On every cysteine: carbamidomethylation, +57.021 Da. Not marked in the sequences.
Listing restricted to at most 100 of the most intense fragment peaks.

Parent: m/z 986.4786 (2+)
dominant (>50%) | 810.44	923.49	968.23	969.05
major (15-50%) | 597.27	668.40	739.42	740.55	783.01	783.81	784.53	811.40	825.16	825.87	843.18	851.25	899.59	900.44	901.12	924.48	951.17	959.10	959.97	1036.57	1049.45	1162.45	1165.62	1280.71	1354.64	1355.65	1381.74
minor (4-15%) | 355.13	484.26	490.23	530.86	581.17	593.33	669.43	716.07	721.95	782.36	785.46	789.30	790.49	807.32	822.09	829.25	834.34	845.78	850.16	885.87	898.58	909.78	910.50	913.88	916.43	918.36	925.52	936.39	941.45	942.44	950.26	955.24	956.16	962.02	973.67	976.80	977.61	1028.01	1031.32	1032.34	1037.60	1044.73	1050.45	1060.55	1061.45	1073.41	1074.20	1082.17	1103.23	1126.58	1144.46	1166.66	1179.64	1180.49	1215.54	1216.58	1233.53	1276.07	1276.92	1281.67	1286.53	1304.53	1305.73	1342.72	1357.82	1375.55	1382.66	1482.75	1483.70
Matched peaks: 355.13 is y3+ | 484.26 is y4+ | 490.23 is b5+ | 597.27 is y5+ | 668.40 is y6+ | 669.43 is y6+ 13C | 739.42 is y7+ | 740.55 is y7+ 13C | 789.30 is b8-H2O+ | 807.32 is b8+ | 810.44 is y8+ | 811.40 is y8+ 13C | 843.18 is y16++ | 900.44 is y17++ | 918.36 is b9-H2O+ | 923.49 is y9+ | 924.48 is y9+ 13C | 936.39 is b9+ | 951.17 is y18++ | 977.61 is precursor-H2O++ | 1031.32 is b10-H2O+ | 1032.34 is b10-H2O+ 13C | 1036.57 is y10+ | 1037.60 is y10+ 13C | 1049.45 is b10+ | 1050.45 is b10+ 13C | 1144.46 is b11-H2O+ | 1162.45 is b11+ | 1165.62 is y11+ | 1166.66 is y11+ 13C | 1215.54 is b12-H2O+ | 1216.58 is b12-H2O+ 13C | 1233.53 is b12+ | 1280.71 is y12+ | 1281.67 is y12+ 13C | 1286.53 is b13-H2O+ | 1304.53 is b13+ | 1375.55 is b14+ | 1381.74 is y13+ | 1382.66 is y13+ 13C | 1482.75 is y14+ | 1483.70 is y14+ 13C
Sequence: ATDSDTTDEILAAAIEHAK
ID confidence: high, 99%
Modified residues: none; Molecular formula: C82H134N22O34; Matched intensity: 48%; Bond coverage: 15 of 18; Protein match: Pyruvate kinase (CHLRE_12g533550v5, A8IVR6); Protein positions: 461-479; Species: Chlamydomonas reinhardtii

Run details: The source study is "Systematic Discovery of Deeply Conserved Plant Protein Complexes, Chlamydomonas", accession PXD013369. The biological material was derived from Chlamydomonas reinhardtii. The sample: run type: fraction series; strain: UTEX 2337 (cell wall-less); material: whole cells; extract: nuclear extract (CelLytic PN kit); method: size exclusion fractionation (BioSep-SEC-s4000), Orbitrap Fusion; fraction: 14. Proteolytic enzyme: trypsin. Expect fragment mass errors of up to 0.5 m/z.